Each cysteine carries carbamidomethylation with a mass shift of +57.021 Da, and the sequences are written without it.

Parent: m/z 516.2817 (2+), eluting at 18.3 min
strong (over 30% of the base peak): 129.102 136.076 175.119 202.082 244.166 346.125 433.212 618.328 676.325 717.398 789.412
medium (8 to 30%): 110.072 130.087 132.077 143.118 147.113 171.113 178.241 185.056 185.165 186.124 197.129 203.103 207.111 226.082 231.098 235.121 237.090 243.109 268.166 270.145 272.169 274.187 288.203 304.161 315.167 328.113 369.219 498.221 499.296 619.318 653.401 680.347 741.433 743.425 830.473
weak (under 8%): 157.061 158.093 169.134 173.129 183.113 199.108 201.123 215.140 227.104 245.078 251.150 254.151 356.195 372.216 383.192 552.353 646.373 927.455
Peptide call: SNIVGKPVAM[+15.9949]
Confidence: very high
Mods: oxidation on M10
Monoisotopic mass: 1030.5481 Da
Matched intensity: 29%
Bonds covered: 5 of 9
Specificity: one end was not made by the enzyme
Order not fixed by the main ion series: S1-N2, G5-K6, P7-V8, A9-M10
Labelled peaks:
185.056 b_2-NH3
202.082 b_2
237.090 y_2
268.166 internal PVA
315.167 b_3
433.212 y_4
618.328 y_6
653.401 y_7-CH4SO
717.398 y_7
830.473 y_8

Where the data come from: Source species: Moorella thermoacetica ATCC 39073. The sample: strain: ATCC 39073. Digestion enzyme: trypsin. Acquisition: HCD on Orbitrap Fusion Lumos.